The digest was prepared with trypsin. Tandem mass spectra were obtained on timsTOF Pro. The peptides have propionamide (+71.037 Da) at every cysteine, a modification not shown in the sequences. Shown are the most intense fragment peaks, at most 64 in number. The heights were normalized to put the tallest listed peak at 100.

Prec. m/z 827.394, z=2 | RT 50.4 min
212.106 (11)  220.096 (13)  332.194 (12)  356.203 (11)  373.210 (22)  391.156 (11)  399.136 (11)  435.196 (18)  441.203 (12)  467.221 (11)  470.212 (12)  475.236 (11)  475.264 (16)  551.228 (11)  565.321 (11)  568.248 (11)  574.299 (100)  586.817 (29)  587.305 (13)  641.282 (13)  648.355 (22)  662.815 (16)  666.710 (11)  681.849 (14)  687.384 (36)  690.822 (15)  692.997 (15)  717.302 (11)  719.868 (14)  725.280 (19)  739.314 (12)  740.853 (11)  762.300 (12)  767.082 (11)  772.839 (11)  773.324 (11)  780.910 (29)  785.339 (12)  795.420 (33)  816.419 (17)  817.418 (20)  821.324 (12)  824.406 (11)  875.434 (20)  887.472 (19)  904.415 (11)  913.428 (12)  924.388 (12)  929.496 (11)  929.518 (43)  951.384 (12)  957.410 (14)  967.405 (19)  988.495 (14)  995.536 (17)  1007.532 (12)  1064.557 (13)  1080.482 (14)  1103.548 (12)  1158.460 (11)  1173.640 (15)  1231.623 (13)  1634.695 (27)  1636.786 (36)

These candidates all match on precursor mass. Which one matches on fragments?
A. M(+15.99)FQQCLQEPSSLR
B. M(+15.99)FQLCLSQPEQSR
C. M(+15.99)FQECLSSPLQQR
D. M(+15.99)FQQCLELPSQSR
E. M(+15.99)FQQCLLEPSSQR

Candidate D: M(+15.99)FQQCLELPSQSR. Looking at matched b and y ions, we get 6 for A, 1 for B, 1 for C, 10 for D and 8 for E.

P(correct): 99%
Annotation: 574.299 = y5, 687.384 = y6, 816.419 = y7, 929.496 = y8, 1103.548 = y9, 1231.623 = y10, 551.228 = b4, 725.280 = b5, 967.405 = b7, 1080.482 = b8, 821.324 = b6-17